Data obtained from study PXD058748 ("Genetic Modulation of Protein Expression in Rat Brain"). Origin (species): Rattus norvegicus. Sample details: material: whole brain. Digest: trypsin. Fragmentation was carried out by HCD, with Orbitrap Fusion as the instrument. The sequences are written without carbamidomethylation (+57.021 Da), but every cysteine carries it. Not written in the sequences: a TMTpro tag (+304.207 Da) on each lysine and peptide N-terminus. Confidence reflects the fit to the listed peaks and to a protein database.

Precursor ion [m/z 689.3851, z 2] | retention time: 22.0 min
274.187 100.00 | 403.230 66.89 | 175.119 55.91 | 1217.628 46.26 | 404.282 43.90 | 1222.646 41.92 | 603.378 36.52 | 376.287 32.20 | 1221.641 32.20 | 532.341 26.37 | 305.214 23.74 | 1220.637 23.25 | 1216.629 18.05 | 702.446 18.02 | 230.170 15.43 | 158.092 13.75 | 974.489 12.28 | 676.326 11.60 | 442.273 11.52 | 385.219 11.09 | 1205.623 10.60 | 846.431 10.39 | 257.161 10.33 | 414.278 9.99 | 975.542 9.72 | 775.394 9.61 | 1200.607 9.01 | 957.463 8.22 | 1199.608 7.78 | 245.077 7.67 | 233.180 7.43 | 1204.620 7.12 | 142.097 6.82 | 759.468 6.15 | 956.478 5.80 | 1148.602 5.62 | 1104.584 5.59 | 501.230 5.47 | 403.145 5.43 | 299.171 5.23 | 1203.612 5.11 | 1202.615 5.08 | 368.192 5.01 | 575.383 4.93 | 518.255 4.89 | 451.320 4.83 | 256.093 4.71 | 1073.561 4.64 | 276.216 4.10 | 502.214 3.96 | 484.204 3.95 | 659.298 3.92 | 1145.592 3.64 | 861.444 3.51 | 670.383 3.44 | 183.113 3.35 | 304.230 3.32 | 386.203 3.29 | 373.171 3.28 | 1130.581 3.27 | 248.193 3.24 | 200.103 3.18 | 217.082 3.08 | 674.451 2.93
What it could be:
  VQAVGTDEVR [99%]
Modifications: only the fixed ones
Theoretical neutral mass: 1376.7584 Da
Share of listed intensity explained: 64%
Backbone bonds with an ion: 9 of 9
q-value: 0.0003
Taxon: Rattus norvegicus
Fragment assignments: y1 (175.12), y2 (274.19), y3 (403.23), y4 (518.26), y6 (676.33), y7 (775.39), y8 (846.43), y9 (974.49), b1 (404.28), b2 (532.34), b3 (603.38), b4 (702.45), b5 (759.47), b7 (975.54), b8 (1104.58), y1-NH3 (158.09), y2-NH3 (257.16), y3-H2O (385.22), y3-NH3 (386.20), y4-NH3 (501.23), y6-NH3 (659.30), y9-H2O (956.48), y9-NH3 (957.46), a1 (376.29), a3 (575.38), a4 (674.45), internal-QA (200.10), internal-TD (217.08), internal-DE (245.08), internal-QAV (299.17), internal-VGTD (373.17), internal-GTDE (403.15), tag ion (305.21)